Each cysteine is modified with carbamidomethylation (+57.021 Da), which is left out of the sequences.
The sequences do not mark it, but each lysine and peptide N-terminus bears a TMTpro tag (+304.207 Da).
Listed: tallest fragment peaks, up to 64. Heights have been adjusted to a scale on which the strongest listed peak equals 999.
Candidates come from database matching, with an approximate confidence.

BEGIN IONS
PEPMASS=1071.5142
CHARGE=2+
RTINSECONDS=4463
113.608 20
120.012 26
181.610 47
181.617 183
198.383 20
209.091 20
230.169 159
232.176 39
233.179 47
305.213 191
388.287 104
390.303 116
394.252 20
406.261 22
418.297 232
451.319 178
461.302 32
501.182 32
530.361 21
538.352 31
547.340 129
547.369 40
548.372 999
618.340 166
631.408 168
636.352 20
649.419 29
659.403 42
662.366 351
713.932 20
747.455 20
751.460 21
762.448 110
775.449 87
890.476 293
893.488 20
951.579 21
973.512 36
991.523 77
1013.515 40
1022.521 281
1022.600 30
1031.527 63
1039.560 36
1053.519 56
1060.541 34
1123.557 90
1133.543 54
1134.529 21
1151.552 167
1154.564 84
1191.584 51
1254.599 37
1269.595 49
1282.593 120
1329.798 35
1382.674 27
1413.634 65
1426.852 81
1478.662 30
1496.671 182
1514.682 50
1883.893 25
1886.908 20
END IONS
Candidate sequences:
1. LEDLDTCMMT(ph)PK - near certain, 99%
PTMs: phosphorylation on T10 | Error: +1.6 ppm | Intensity explained: 72% | Bonds covered: 11 of 11 | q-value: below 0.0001 | Source protein: F-actin-uncapping protein LRRC16A (CARMIL1, Q5VZK9) | Neutral mass: 2141.014 Da | Stretches of unproven order: none
Fragment matches: {"305.21": "cleaved tag", "390.30": "a1", "418.30": "b1", "451.32": "y1", "530.36": "y2-H2O", "547.34": "b2", "548.37": "y2", "631.41": "y3-H3PO4", "662.37": "b3", "747.46": "a4", "762.45": "y4-H3PO4", "775.45": "b4", "890.48": "b5", "893.49": "y5-H3PO4", "973.51": "b6-H2O", "991.52": "b6", "1022.52": "precursor-H3PO4++", "1053.52": "y6-H3PO4", "1123.56": "a7", "1133.54": "b7-H2O", "1151.55": "b7", "1154.56": "y7-H3PO4", "1254.60": "a8", "1269.60": "y8-H3PO4", "1282.59": "b8", "1382.67": "y9-H3PO4", "1413.63": "b9", "1496.67": "b10-H3PO4"}

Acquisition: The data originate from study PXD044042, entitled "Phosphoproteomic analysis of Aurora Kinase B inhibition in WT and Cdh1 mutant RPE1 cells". Species of origin: Homo sapiens. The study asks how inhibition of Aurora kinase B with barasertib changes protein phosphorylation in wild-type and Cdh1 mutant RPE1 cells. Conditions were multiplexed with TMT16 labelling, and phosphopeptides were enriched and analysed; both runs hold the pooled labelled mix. Conditions of this sample: strain: RPE1; material: cells; tmt mix: wild type and Cdh1 mutant, barasertib and untreated. Proteins were digested with trypsin. Instrument: Orbitrap Eclipse, HCD.